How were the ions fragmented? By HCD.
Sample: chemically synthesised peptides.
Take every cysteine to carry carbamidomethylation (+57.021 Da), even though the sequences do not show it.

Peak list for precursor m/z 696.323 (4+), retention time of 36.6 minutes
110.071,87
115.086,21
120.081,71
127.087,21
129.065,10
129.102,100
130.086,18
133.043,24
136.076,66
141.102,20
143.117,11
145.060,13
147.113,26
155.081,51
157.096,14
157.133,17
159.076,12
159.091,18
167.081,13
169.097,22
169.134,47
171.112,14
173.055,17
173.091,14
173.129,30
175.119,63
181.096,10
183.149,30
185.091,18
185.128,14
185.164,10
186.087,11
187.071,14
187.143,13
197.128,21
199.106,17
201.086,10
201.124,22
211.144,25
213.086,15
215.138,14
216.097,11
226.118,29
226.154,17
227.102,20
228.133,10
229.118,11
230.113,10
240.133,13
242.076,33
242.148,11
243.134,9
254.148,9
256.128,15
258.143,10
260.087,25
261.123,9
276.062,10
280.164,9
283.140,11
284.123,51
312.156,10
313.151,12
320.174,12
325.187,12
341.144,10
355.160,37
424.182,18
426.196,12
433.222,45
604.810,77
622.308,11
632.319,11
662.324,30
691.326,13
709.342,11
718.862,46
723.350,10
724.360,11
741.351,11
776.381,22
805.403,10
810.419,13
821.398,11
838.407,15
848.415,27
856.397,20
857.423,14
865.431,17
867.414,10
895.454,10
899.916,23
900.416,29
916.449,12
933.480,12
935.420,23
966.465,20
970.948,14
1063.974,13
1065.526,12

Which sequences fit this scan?
DGSVSLPGEAASCDLDTLEPEHGNRR (99%)

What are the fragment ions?
110.071 is imm(H); 133.043 is imm(C(cam)); 145.060 is a2; 173.055 is b2; 175.119 is y1; 230.113 is AAS internal; 242.076 is b3-H2O; 243.134 is y4-NH3²⁺; 260.087 is b3; 284.123 is PGE internal; 320.174 is y5²⁺; 341.144 is b4-H2O; 355.160 is PGEA internal; 426.196 is PGEAA internal; 433.222 is y7²⁺; 604.810 is y10²⁺; 622.308 is y5-NH3; 662.324 is y11²⁺; 691.326 is PEHGNR internal; 718.862 is y12²⁺; 776.381 is y13²⁺; 848.415 is y7-NH3; 856.397 is y14²⁺; 865.431 is y7; 899.916 is y15²⁺; 900.416 is y15²⁺+i; 935.420 is y16²⁺; 966.465 is b11-H2O; 970.948 is y17²⁺; 1063.974 is y19²⁺

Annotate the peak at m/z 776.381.
At m/z 776.381: y13²⁺, corresponding to the last 13 residues (DLDTLEPEHGNRR), charge 2+.